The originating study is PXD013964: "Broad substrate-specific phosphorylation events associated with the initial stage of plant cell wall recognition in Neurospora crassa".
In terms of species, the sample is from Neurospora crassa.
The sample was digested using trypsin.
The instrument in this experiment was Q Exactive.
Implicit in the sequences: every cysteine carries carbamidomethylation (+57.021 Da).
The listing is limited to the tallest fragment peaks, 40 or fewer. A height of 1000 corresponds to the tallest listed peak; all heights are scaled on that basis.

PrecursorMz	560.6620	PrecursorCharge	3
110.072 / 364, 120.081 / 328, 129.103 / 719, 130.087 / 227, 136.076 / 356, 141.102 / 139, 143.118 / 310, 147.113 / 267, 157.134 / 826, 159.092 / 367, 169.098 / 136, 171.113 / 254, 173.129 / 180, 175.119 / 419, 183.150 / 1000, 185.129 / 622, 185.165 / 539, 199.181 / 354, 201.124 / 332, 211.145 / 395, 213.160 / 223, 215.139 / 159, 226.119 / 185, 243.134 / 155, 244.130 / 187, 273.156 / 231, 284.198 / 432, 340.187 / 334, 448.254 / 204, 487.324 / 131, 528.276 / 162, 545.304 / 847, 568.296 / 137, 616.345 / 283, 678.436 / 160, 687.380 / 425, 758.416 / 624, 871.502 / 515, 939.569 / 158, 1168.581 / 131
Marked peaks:
175.119: y(1)
448.254: y(4)
545.304: y(5)
273.156: y(5) 2+
616.345: y(6)
687.380: y(7)
758.416: y(8)
871.502: y(9)
211.145: b(2)
340.187: b(3)
568.296: b(5)
528.276: y(5)-NH3
183.150: a(2)
141.102: internal-AP-CO
157.134: internal-LA-CO
169.098: internal-AP
185.129: internal-LA
215.139: internal-IE-CO
243.134: internal-IE
244.130: internal-DK
Leading candidate: PIEIDKILAAAPATTR (99%)
Theoretical neutral mass: 1678.9618 Da; Mass error: +1.4 ppm; Protein match: WD repeat containing protein 2 (NCU03944, Q7RZB7); Position in protein: 2-17; Stretches of unproven order: P1-I2, I4-D5, K6-I7, A13-T15